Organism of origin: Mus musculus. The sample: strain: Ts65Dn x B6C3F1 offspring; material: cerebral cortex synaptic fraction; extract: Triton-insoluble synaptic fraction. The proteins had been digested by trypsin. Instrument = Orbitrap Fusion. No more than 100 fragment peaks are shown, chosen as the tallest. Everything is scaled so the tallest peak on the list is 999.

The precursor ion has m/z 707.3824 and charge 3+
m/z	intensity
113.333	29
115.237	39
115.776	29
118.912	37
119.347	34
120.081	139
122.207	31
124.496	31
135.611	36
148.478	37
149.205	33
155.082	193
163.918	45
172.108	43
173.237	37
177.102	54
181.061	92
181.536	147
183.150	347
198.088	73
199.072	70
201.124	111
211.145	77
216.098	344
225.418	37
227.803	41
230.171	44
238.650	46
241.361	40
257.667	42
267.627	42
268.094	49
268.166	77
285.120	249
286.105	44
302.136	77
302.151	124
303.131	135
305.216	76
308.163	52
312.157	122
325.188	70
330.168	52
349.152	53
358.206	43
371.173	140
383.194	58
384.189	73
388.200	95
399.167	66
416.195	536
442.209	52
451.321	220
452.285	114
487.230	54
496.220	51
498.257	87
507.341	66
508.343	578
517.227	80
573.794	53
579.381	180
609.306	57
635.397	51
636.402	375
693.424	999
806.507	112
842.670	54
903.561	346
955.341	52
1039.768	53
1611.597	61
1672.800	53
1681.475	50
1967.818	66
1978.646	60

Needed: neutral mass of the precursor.
2119.125 Da. Working: subtract the proton mass 1.00728 from the m/z, then multiply by 3.

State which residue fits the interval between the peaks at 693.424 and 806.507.
gap=113.083; residue=leucine or isoleucine (L/I); residue mass=113.084

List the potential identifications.
SQSVDITAPGFNPLGGAGK(+304.21), confident

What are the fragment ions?
y1 (451.32) | y2 (508.34) | y3 (579.38) | y4 (636.40) | y5 (693.42) | y6 (806.51) | y7 (903.56) | y7^2+ (452.29) | b2 (216.10) | b3 (303.13) | b5 (517.23) | b2-H2O (198.09) | b2-NH3 (199.07) | b3-H2O (285.12) | b3-NH3 (286.11) | b4-H2O (384.19) | int PG (155.08) | int PL-CO (183.15) | int PL (211.15) | int PLG (268.17) | int SVD (302.14) | int PGF (302.15) | int DIT-H2O (312.16) | int NPL (325.19) | int DIT (330.17) | int PGFN (416.20) | immonium F (120.08) | intact tag (305.22)

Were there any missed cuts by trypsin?
No, none.

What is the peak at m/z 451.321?
The peak at m/z 451.321 is y1: the last residue (K), charge 1+.

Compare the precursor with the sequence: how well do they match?
Error in ppm: +0.9 (calculated m/z 707.3818).